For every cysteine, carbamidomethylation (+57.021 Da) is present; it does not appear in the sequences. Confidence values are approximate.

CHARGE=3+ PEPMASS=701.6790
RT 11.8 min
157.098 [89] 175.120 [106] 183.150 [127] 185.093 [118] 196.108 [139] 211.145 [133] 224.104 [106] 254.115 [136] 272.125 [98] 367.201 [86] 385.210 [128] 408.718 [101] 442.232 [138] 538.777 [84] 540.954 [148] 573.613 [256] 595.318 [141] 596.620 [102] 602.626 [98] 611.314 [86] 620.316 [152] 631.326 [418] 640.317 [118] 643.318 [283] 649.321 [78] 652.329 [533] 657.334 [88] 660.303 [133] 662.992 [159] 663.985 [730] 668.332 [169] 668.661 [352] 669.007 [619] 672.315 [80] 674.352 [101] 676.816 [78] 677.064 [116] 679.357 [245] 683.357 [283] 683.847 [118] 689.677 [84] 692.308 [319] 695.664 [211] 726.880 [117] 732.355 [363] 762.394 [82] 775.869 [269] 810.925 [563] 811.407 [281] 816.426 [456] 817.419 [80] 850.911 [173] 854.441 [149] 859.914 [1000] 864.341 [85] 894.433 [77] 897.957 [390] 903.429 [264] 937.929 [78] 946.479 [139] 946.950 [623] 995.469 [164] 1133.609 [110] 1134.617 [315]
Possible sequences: {"LPSSPASPSPKGT[+79.9663]PEKASER": 0.75, "LPSSPASPS[+79.9663]PKGTPEKASER": 0.25}
The site of the modification is ambiguous.
Protein match: Band 4.1-like protein 1 (Epb41l1, Q9Z2H5)
Position in protein: 538-557
Identified fragments (first sequence):
int PS-CO: 157.10
y1: 175.12
a2: 183.15
int PS: 185.09
b2: 211.15
int PSS-H2O: 254.12
int PSS: 272.13
b4-H2O: 367.20
b4: 385.21
y7^2: 408.72
b13-H3PO4^2: 595.32
y17^3: 602.63
y11^2: 640.32
y19^3: 663.99
y13-H3PO4^2: 683.36
parent-H2O^3: 695.66
y14-H3PO4^2: 726.88
y13^2: 732.36
y15-H3PO4^2: 762.39
y14^2: 775.87
y16-H3PO4^2: 810.93
y7: 816.43
y16-H2O^2: 850.91
y17-H3PO4^2: 854.44
y16^2: 859.91
y17-H2O^2: 894.43
y18-H3PO4^2: 897.96
y17^2: 903.43
y18-H2O^2: 937.93
y19-H3PO4^2: 946.48
y18^2: 946.95
y19^2: 995.47

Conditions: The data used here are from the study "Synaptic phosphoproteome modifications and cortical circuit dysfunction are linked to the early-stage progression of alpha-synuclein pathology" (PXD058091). The sample originates from Mus musculus. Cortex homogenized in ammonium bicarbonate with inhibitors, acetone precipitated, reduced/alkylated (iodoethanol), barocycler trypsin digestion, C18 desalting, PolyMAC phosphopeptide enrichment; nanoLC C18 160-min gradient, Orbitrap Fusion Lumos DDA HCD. Experimental condition: strain: C57; material: sensorimotor cortex homogenate; treatment: alpha-synuclein preformed fibrils; time: 3 months post-injection; extract: phosphopeptide enrichment (PolyMAC). Cleaved with trypsin. Fragmentation by HCD; spectra measured on Orbitrap Fusion Lumos.